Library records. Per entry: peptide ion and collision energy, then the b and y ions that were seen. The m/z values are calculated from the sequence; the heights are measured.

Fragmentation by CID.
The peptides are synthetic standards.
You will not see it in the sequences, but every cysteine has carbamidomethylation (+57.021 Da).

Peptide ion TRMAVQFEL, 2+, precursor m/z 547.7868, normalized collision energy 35
482.24 ... 100 = b8(2+)
687.36 ... 25 = b6
559.30 ... 21 = b5
834.43 ... 18 = b7
536.27 ... 15 = y4
408.21 ... 14 = y3
963.47 ... 11 = b8
417.72 ... 9 = b7(2+)
460.23 ... 5 = b4
635.34 ... 4 = y5
837.42 ... 4 = y7
258.16 ... 3 = b2
261.14 ... 3 = y2
389.20 ... 2 = b3
706.38 ... 2 = y6

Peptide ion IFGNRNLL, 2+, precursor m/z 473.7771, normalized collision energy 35
686.39 ... 100 = y6
408.23 ... 40 = b7(2+)
261.16 ... 30 = b2
417.24 ... 27 = y7(2+)
815.45 ... 11 = b7
833.46 ... 11 = y7
702.37 ... 8 = b6
245.19 ... 4 = y2
515.33 ... 4 = y4
318.18 ... 3 = b3
351.69 ... 3 = b6(2+)
432.22 ... 3 = b4
588.33 ... 3 = b5
629.37 ... 3 = y5
343.70 ... 1 = y6(2+)
359.23 ... 1 = y3

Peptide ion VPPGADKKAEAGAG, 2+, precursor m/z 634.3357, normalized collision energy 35
584.80 ... 100 = y13(2+)
1071.54 ... 43 = y12
536.28 ... 24 = y12(2+)
537.27 ... 18 = b6
596.82 ... 11 = b13(2+)
731.40 ... 7 = y8
532.79 ... 3 = b11(2+)
974.49 ... 3 = y11
197.13 ... 2 = b2
603.31 ... 2 = y7
864.49 ... 2 = b9
993.54 ... 2 = b10
561.30 ... 1 = b12(2+)

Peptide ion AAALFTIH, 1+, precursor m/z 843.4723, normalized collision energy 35
575.32 ... 100 = b6
688.40 ... 67 = b7
517.28 ... 52 = y4
370.21 ... 48 = y3
474.27 ... 37 = b5
630.36 ... 37 = y5
701.40 ... 33 = y6
269.16 ... 26 = y2
327.20 ... 19 = b4
772.44 ... 7 = y7

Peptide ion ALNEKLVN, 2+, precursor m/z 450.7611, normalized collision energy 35
716.39 ... 100 = y6
768.46 ... 78 = b7
185.13 ... 30 = b2
358.70 ... 22 = y6(2+)
602.35 ... 14 = y5
133.06 ... 13 = y1
384.73 ... 12 = b7(2+)
669.39 ... 12 = b6
428.21 ... 10 = b4
473.31 ... 9 = y4
415.24 ... 8 = y7(2+)
232.13 ... 7 = y2
299.17 ... 4 = b3
556.31 ... 3 = b5
345.21 ... 2 = y3

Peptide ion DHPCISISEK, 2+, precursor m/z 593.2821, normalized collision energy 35
933.47 ... 100 = y8
253.09 ... 40 = b2
467.24 ... 20 = y8(2+)
535.77 ... 17 = y9(2+)
563.30 ... 4 = y5
836.42 ... 4 = y7
363.19 ... 3 = y3
676.39 ... 3 = y6
1039.45 ... 3 = b9
623.26 ... 2 = b5
823.38 ... 1 = b7